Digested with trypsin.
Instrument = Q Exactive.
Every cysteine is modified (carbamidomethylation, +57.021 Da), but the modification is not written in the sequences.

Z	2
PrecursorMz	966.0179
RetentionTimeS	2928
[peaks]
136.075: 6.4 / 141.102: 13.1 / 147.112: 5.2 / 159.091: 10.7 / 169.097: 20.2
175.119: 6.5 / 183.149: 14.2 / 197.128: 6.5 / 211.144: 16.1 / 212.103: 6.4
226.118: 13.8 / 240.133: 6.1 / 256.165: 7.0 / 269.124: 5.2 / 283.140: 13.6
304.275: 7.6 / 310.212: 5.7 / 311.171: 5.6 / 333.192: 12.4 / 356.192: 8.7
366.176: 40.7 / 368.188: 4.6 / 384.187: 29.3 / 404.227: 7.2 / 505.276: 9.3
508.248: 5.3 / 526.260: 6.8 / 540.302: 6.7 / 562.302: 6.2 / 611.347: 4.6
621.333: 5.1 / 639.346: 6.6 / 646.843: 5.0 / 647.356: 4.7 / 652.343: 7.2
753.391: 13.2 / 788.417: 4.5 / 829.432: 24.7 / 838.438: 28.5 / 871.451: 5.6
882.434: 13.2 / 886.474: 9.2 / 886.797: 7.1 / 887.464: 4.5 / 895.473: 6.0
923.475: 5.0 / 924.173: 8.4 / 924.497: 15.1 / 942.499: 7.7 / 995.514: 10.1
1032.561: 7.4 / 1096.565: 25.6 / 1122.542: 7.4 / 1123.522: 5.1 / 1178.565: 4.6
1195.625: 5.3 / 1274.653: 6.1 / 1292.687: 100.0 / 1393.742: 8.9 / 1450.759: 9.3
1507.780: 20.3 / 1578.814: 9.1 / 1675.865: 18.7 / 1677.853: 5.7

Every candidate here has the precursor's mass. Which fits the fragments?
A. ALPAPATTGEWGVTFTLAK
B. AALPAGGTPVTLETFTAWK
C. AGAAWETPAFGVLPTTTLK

AALPAGGTPVTLETFTAWK, candidate B. Matched b and y ions by option: 2 for A, 20 for B and 1 for C.

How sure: 0.99
Fragment annotation: 141.10: int PA-CO | 147.11: y1 | 159.09: imm(W) | 169.10: int PA | 183.15: int LP-CO | 197.13: int PV | 211.14: int LP | 226.12: int PAG | 256.17: b3 | 283.14: int PAGG | 333.19: y2 | 384.19: int PAGGT | 404.23: y3 | 505.28: y4 | 540.30: int PVTLE | 611.35: a8 | 621.33: b8-H2O | 639.35: b8 | 646.84: y11^2 | 652.34: y5 | 753.39: y6 | 829.43: y16-H2O^2 | 838.44: y16^2 | 882.43: y7 | 886.47: y17-NH3^2 | 995.51: y8 | 1096.57: y9 | 1195.63: y10 | 1292.69: y11 | 1393.74: y12 | 1450.76: y13 | 1507.78: y14 | 1578.81: y15 | 1675.87: y16